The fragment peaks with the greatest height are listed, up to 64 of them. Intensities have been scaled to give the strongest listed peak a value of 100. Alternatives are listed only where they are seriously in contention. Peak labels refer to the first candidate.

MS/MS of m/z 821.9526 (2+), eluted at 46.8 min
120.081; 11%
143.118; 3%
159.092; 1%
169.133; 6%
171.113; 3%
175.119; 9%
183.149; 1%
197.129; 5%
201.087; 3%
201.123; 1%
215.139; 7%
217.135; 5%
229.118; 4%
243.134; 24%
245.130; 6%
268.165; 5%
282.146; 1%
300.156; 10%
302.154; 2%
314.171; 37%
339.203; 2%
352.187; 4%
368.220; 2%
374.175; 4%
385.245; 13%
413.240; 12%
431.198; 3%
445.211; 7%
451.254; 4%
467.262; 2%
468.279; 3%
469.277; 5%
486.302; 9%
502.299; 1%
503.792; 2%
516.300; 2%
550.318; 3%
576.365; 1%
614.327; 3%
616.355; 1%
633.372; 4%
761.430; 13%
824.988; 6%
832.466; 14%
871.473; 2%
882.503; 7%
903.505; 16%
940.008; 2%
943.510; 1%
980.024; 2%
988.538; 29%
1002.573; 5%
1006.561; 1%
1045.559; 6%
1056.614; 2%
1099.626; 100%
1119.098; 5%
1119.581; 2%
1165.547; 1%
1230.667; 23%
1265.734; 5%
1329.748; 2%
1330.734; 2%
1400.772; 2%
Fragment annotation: 175.12 -> y1, 486.30 -> y4, 633.37 -> y5, 761.43 -> y7, 832.47 -> y8, 903.51 -> y9, 1002.57 -> y10, 1099.63 -> y11, 550.32 -> y11(2+), 1230.67 -> y12, 1400.77 -> y14, 243.13 -> b2, 314.17 -> b3, 413.24 -> b4, 469.28 -> y4-NH3, 215.14 -> a2, 385.25 -> a4, 143.12 -> internal AV-CO, 169.13 -> internal PV-CO, 171.11 -> internal AV, 197.13 -> internal PV, 201.09 -> internal EA, 217.14 -> internal FP-CO, 245.13 -> internal FP, 268.17 -> internal PVA, 282.15 -> internal EAV-H2O, 300.16 -> internal EAV, 302.15 -> internal AVM, 339.20 -> internal PVAA, 431.20 -> internal EAVM, 467.26 -> internal PVAAGA, 120.08 -> Imm-F
Leading candidate: LEAVMPVAAGAFPLTR 0.99
Monoisotopic mass: 1641.8912 Da
Precursor mass error: -0.4 ppm
From protein: 2-octaprenyl-3-methyl-6-methoxy-1,4-benzoquinol hydroxylase (ubiF, A0A2T9QA98)
Position in protein: 257-272
Taxon: Salmonella enterica

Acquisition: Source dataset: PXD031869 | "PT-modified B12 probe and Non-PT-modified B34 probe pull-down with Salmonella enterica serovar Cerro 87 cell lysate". Source organism: Salmonella enterica subsp. enterica serovar Cerro. Streptavidin bead pull-down with biotinylated DNA probes, SDS-PAGE, in-gel trypsin digestion, Strata X desalting, nano-LC C18 (44 min gradient), Q Exactive HCD MS/MS, Mascot search. Experimental condition: strain: Cerro 87; material: cell lysate pull-down; medium: LB; treatment: PT-modified DNA probe B12 pull-down. Proteins were subjected to digestion with trypsin. MS instrument: Q Exactive.